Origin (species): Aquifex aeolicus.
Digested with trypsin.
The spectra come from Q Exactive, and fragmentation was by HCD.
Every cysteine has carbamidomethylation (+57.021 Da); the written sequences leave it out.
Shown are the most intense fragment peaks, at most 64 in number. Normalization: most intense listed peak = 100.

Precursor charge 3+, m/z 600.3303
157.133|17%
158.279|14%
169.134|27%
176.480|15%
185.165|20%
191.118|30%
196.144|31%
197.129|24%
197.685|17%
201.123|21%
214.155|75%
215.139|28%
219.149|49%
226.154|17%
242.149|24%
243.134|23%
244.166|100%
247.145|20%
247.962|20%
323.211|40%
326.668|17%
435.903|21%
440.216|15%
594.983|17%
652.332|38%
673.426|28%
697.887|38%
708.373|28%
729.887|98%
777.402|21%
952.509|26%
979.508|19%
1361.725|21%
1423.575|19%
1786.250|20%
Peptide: QIVPPKDVDVFM[+15.9949]VAPK, probability 90%
Molecular formula: C83H135N19O23S | Calculated monoisotopic mass: 1797.9699 Da | Mass error: -0.5 ppm | Matched intensity: 46% | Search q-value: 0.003 | Protein match: Ketol-acid reductoisomerase (NADP(+)) (ilvC, O67289) | Residues: 116-131 | Organism: Aquifex aeolicus | Neutral mass: 1797.969 Da
Ions assigned:
157.133|17% = n/a
158.279|14% = n/a
169.134|27% = n/a
176.480|15% = n/a
185.165|20% = n/a
191.118|30% = n/a
196.144|31% = n/a
197.129|24% = n/a
197.685|17% = n/a
201.123|21% = n/a
214.155|75% = a(2)
215.139|28% = n/a
219.149|49% = n/a
226.154|17% = y(2)-H2O
242.149|24% = b(2)
243.134|23% = n/a
244.166|100% = y(2)
247.145|20% = n/a
247.962|20% = n/a
323.211|40% = b(3)-H2O
326.668|17% = n/a
435.903|21% = n/a
440.216|15% = n/a
594.983|17% = n/a
652.332|38% = internal PPKDVD
673.426|28% = n/a
697.887|38% = y(13)-CH4SO(2+)
708.373|28% = y(6)
729.887|98% = y(13)(2+)
777.402|21% = n/a
952.509|26% = n/a
979.508|19% = n/a
1361.725|21% = y(12)
1423.575|19% = n/a
1786.250|20% = n/a